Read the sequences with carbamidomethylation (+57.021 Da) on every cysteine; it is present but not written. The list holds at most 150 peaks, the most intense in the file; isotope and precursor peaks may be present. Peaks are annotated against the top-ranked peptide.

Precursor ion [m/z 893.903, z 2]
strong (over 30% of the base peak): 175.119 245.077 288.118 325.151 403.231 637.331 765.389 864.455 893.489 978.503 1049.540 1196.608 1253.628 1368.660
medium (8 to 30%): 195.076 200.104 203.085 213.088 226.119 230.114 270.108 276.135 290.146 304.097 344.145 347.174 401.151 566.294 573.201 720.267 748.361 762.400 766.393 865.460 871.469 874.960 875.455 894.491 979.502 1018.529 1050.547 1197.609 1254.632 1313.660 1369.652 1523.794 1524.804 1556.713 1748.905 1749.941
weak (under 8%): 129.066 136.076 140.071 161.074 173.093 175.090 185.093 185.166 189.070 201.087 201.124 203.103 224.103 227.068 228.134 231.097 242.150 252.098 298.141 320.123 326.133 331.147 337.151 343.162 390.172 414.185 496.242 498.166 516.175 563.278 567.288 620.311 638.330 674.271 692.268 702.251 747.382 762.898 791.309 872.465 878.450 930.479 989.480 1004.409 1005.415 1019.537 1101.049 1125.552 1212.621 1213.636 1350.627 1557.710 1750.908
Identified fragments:
136.076 immonium Y
161.074 internal GM-CO
175.119 y1
189.070 internal GM
200.104 internal QA
203.103 a2
213.088 b2-H2O
228.134 internal VQ
231.097 b2
270.108 b3-H2O
276.135 internal GFA
288.118 b3
290.146 y2
304.097 internal GMD
320.123 internal DGF
401.151 b4-H2O
403.231 y3
516.175 b5-H2O
566.294 y4
573.201 b6-H2O
620.311 y5-NH3
637.331 y5
638.330 y5 isotope
720.267 b7-H2O
747.382 y6-H2O
748.361 y6-NH3
765.389 y6
766.393 y6 isotope
791.309 b8-H2O
864.455 y7
865.460 y7 isotope
978.503 y8
979.502 y8 isotope
1004.409 b10-H2O
1005.415 b10-H2O isotope
1049.540 y9
1050.547 y9 isotope
1196.608 y10
1197.609 y10 isotope
1253.628 y11
1254.632 y11 isotope
1368.660 y12
1369.652 y12 isotope
1556.713 y14
1557.710 y14 isotope
Matches:
1. ETGMDGFANVQAYLDR (high)
Theoretical neutral mass: 1785.7992 Da
Intensity explained: 62%
Cleavages seen: 14 of 15
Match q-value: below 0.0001
Protein: Glutathione S-transferase, N-terminal domain (Pden_2264, A1B4B2)
Protein positions: 207-222
Organism: Paracoccus denitrificans
Residues whose order the peaks leave open: E1-T2
Likely co-fragmented peptide: EDVLGAAFQPQPLTGHFPQETQLR [z=3] - b2 245.077, b3 344.145, y7 871.469, y8 1018.529, y10 1212.621, y11 1313.660, y13 1523.794, y15 1748.905

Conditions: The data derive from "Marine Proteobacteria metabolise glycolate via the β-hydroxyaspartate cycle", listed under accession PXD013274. The specimen is from Paracoccus denitrificans PD1222. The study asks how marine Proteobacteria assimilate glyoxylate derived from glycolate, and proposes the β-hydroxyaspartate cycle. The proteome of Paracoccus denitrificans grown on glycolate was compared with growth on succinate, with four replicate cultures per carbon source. Sample conditions: strain: PD1222; material: cells; time: mid-exponential phase; extract: SDS lysate, tryptic peptides (SP3). Enzymatic digestion was performed using trypsin. Run on Q Exactive.